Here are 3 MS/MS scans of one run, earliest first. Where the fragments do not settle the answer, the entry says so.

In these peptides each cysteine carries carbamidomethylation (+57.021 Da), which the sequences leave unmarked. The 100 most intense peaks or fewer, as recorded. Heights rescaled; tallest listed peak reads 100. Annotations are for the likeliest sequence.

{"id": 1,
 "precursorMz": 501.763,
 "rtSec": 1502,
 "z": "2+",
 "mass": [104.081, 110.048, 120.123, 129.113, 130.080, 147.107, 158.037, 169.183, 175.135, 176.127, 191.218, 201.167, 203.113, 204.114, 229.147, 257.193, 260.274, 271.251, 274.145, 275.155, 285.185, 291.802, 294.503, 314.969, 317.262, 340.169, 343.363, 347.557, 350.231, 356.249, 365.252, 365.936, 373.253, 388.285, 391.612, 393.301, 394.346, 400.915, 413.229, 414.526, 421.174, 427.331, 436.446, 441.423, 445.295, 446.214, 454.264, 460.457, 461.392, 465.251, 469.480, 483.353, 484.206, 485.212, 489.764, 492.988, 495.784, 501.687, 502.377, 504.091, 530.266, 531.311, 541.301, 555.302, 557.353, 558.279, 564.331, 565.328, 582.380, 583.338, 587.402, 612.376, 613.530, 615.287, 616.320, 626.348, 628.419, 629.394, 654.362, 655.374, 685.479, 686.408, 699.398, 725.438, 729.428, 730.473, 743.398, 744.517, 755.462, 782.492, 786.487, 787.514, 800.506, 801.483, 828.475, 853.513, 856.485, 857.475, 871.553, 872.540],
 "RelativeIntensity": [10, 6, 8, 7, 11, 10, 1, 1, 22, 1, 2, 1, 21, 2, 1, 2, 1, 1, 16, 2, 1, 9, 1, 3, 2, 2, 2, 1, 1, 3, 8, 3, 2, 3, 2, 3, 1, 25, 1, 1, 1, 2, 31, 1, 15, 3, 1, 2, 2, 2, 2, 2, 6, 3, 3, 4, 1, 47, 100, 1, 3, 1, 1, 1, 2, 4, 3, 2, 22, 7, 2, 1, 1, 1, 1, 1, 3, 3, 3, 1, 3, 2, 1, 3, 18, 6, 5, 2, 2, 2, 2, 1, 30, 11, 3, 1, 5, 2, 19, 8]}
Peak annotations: nothing assigned
Peptide call: MAAFHGAGLK, 60%

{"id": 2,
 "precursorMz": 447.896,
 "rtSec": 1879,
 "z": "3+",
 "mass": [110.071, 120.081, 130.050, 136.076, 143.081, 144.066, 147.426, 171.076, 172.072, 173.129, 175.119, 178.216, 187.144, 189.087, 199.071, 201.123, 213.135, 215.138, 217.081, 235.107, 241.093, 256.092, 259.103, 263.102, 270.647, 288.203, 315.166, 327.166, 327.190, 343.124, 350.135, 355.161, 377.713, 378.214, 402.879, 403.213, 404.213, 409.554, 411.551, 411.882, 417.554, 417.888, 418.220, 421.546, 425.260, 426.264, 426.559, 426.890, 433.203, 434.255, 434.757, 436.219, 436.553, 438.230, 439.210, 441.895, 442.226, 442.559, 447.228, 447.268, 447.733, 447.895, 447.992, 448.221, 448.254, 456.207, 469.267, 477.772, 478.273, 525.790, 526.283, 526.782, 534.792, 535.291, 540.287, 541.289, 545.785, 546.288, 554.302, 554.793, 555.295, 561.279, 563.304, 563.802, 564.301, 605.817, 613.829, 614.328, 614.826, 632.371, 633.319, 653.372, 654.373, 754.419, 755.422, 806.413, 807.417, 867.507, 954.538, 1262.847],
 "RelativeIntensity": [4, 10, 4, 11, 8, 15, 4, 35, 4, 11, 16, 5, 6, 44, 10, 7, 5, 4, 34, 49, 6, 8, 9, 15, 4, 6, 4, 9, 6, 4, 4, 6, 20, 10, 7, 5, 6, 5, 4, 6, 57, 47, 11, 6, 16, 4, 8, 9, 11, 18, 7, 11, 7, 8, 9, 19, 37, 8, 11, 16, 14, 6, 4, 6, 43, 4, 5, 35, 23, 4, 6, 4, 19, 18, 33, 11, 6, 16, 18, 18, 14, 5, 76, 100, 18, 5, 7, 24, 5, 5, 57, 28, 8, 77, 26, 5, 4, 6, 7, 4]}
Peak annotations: 175.119 y1+, 288.203 y2+, 425.260 y3+, 213.135 y3++, 540.287 y4+, 270.647 y4++, 653.372 y5+, 327.190 y5++, 754.419 y6+, 377.713 y6++, 867.507 y7+, 434.255 y7++, 954.538 y8+, 477.772 y8++, 534.792 y9++, 563.304 y10++, 613.829 y11++, 409.554 y11+++, 217.081 b2+, 525.790 y9-H2O++, 526.283 y9-NH3++, 554.302 y10-H2O++, 554.793 y10-NH3++, 199.071 b2-H2O+, 256.092 b3-H2O+, 189.087 a2+, 441.895 prec-H2O+++, 447.895 prec+++, 172.072 int GN, 173.129 int SI-CO, 187.144 int IT-CO, 201.123 int SI, 215.138 int IT, 241.093 int GNS-H2O, 259.103 int GNS, 315.166 int NSI, 110.071 imm(H), 378.214 y6++ isotope, 426.264 y3+ isotope, 434.757 y7++ isotope, 478.273 y8++ isotope, 526.782 y9-NH3++ isotope, 535.291 y9++ isotope, 541.289 y4+ isotope, 555.295 y10-NH3++ isotope, 563.802 y10++ isotope, 564.301 y10++ 2nd isotope, 654.373 y5+ isotope, 755.422 y6+ isotope
Peptide call: DTGNSITIDHLR, 99%
Theoretical neutral mass: 1340.6684 Da | Intensity explained: 56%

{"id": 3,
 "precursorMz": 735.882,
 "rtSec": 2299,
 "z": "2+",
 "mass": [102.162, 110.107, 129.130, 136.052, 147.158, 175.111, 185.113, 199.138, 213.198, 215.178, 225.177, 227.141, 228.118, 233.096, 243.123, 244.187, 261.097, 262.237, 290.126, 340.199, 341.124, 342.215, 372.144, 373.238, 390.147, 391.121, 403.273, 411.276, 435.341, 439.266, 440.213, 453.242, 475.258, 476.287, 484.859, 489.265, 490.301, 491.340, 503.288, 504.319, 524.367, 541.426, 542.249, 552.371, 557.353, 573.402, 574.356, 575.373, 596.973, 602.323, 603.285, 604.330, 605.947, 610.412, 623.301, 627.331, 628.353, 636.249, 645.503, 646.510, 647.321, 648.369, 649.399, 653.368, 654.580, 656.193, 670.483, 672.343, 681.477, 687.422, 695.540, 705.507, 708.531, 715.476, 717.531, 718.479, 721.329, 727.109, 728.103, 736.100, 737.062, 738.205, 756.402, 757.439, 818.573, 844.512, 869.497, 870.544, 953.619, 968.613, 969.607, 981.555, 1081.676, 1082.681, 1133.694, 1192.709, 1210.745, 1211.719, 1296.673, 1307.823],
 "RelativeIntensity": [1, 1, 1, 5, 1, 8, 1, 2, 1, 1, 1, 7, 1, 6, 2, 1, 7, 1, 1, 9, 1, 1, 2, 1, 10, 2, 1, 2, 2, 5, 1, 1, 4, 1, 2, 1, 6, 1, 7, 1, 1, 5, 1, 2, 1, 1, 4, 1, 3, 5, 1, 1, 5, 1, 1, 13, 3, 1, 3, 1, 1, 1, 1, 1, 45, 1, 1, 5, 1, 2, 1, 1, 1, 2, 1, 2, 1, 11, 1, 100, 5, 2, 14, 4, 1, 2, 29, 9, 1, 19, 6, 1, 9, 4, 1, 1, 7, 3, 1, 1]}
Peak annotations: 627.331 y5+, 602.323 b5+, 1296.673 b11+
Peptide call: YPELVLEHSLDR, 90%
Theoretical neutral mass: 1469.7514 Da | Intensity explained: 4%

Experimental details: Sample conditions: run type: standard. Precursors were fragmented using HCD. The peptides are synthetic standards.